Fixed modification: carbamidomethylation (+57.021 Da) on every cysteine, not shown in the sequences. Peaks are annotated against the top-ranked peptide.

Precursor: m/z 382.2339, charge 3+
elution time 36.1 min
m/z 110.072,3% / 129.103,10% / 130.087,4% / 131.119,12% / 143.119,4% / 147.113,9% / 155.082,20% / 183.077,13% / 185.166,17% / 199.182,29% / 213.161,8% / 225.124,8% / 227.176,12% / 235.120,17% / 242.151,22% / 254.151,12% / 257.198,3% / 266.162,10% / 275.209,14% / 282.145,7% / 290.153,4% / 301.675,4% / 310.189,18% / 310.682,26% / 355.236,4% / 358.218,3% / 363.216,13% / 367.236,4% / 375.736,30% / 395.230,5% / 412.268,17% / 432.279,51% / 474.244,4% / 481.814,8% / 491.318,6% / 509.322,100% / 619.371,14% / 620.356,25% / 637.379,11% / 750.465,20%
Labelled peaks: 147.11 [y1], 275.21 [y2], 412.27 [y3], 509.32 [y4], 637.38 [y5], 750.47 [y6], 375.74 [y6^2], 432.28 [y7^2], 481.81 [y8^2], 183.08 [b2], 282.15 [b3], 395.23 [b4], 129.10 [y1-18], 130.09 [y1-17], 257.20 [y2-18], 620.36 [y5-17], 310.68 [y5-17^2], 155.08 [a2], 254.15 [a3], 367.24 [a4], 185.17 [int(VL-28)], 199.18 [int(LL-28)], 213.16 [int(VL)], 227.18 [int(LL)], 235.12 [int(PH)], 242.15 [int(LQ)], 266.16 [int(HK)], 355.24 [int(LLQ)], 363.22 [int(PHK)], 110.07 [H immonium]
Hits:
1. [Gln->pyro-Glu]-QAVLLQPHKK (secure, 99%)
Mods: cyclisation to pyroglutamate on the N-terminus | Molecular formula: C53H89N15O13 | Theoretical neutral mass: 1143.6764 Da | Intensity explained: 87% | Bonds covered: 8 of 9 | Protein match: V-type proton ATPase subunit C 2 (ATP6V1C2, Q8NEY4) | Protein positions: 362-371 | Species: Homo sapiens | Order not fixed by the main ion series: Q1-A2

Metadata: The sample material stems from Homo sapiens. Tandem mass spectra were obtained by HCD.